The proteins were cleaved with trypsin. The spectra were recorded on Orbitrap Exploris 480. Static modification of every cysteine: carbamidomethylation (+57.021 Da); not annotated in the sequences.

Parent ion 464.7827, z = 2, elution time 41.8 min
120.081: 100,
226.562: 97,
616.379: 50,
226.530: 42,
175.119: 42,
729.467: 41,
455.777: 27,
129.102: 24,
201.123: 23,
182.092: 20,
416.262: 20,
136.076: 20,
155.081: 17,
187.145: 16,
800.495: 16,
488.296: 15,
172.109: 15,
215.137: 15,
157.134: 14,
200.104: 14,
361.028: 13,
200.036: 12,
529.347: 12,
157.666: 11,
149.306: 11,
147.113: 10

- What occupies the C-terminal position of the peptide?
  R = arginine.

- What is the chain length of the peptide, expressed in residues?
  Number of residues: 8.

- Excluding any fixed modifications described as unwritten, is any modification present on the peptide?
  No, nothing to report.

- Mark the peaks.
  175.12 is y1, 416.26 is y3, 529.35 is y4, 616.38 is y5, 729.47 is y6, 800.50 is y7, 200.10 is b2, 182.09 is b2-H2O, 172.11 is a2, 455.78 is parent-H2O²⁺

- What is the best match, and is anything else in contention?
  QAISLLQR [almost certain, 99%]

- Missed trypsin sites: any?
  No.

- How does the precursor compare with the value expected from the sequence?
  That is an error of +0.7 ppm, since the calculated m/z is 464.7824.

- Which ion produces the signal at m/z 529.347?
  The ion y4 accounts for m/z 529.347: the last 4 residues (LLQR), charge 1+.

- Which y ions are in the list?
  y1, y3, y4, y5, y6 and y7.